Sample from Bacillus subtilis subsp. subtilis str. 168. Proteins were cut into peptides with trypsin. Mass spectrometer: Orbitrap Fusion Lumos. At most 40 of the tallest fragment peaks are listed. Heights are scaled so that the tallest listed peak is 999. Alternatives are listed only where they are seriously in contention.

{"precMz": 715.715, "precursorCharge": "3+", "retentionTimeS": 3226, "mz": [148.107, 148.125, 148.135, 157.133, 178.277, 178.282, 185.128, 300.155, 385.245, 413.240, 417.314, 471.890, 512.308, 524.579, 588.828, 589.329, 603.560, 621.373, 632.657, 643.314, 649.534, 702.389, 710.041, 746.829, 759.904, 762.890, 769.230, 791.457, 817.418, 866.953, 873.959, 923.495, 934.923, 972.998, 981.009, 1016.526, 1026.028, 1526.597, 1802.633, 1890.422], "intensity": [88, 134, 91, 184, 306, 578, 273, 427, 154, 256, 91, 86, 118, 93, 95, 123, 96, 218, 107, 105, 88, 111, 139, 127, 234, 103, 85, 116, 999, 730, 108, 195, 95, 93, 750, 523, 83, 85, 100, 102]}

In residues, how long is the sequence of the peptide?
Its length is 19 residues.

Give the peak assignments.
y5 (621.373), y10++ (588.828), y12++ +QV (702.389), y13++ +D (759.904), y14++ +D (817.418), y15++ +V (866.953), y16++ +L (923.495), y17++ +D (981.009), y18++ +A (1016.526), b2 +IA (185.128), b3 +D (300.155), b4 +L (413.240), b5 +V (512.308), b14++ (762.890), a2 (157.133), a4 (385.245), precursor-NH3+++ (710.041), y10++ iso1 (589.329)

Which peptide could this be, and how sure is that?
IADLVDDQVGRENVVAYLR
Confidence in the match: 99%

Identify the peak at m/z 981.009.
It is y17++ at m/z 981.009: the last 17 residues (DLVDDQVGRENVVAYLR), charge 2+.

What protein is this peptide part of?
Putative ATP-dependent helicase YeeB (yeeB, O34469), residues 304 to 322.